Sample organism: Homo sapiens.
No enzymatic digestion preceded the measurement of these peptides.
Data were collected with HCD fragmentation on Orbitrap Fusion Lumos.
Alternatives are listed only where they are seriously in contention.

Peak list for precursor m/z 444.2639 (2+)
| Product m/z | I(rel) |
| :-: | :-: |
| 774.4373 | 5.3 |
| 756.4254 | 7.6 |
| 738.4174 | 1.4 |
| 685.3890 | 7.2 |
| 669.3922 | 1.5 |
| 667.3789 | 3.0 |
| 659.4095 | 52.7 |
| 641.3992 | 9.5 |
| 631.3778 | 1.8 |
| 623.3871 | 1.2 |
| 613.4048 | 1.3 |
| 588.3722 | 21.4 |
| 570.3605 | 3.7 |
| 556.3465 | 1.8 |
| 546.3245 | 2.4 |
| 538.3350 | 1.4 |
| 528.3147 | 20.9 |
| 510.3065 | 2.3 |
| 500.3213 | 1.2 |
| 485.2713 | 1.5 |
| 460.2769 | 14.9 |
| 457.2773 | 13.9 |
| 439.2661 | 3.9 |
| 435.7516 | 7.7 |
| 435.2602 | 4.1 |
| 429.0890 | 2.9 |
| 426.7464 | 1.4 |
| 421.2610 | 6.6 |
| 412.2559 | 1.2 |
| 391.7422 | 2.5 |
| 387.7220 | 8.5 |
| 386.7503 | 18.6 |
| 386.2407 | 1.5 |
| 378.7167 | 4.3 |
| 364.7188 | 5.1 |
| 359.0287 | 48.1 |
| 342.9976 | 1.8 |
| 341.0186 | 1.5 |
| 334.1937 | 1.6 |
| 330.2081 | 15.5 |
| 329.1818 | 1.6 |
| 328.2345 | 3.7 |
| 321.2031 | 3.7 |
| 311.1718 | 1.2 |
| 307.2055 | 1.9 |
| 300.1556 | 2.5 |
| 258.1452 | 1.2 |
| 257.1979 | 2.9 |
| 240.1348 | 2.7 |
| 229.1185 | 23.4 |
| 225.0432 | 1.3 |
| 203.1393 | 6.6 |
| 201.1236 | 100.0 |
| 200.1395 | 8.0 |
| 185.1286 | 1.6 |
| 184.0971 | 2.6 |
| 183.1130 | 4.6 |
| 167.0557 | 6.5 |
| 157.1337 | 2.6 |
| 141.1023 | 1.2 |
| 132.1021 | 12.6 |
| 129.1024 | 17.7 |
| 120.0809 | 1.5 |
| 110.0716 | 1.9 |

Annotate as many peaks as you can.
132.1021 (y1 +L); 203.1393 (y2 +A); 460.2769 (y4 +KE); 588.3722 (y5 +K); 659.4095 (y6 +A); 330.2081 (y6²⁺); 386.7503 (y7²⁺ +L); 229.1185 (b2 +DL); 300.1556 (b3 +A); 556.3465 (b5 +KK); 685.3890 (b6 +E); 756.4254 (b7 +A); 378.7167 (b7²⁺); 185.1286 (y2-H2O); 570.3605 (y5-H2O); 641.3992 (y6-H2O); 321.2031 (y6-H2O²⁺); 538.3350 (b5-H2O); 667.3789 (b6-H2O); 334.1937 (b6-H2O²⁺); 738.4174 (b7-H2O); 201.1236 (a2); 435.2602 (p-H2O²⁺); 435.7516 (p-NH3²⁺); 200.1395 (internal-AK); 240.1348 (internal-KE-H2O); 257.1979 (internal-KK); 258.1452 (internal-KE); 311.1718 (internal-KEA-H2O); 328.2345 (internal-AKK); 329.1818 (internal-KEA); 386.2407 (internal-KKE); 457.2773 (internal-AKKE)

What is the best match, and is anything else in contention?
DLAKKEAL (high, 99%)

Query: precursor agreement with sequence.
The calculated value is m/z 444.2635, and the resulting error is +1.0 ppm.

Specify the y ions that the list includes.
y1, y2, y4, y5, y6 and y7.

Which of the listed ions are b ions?
b2, b3, b5, b6 and b7.

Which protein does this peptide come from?
Chromodomain-helicase-DNA-binding protein 1 (CHD1, O14646), residues 1316 to 1323.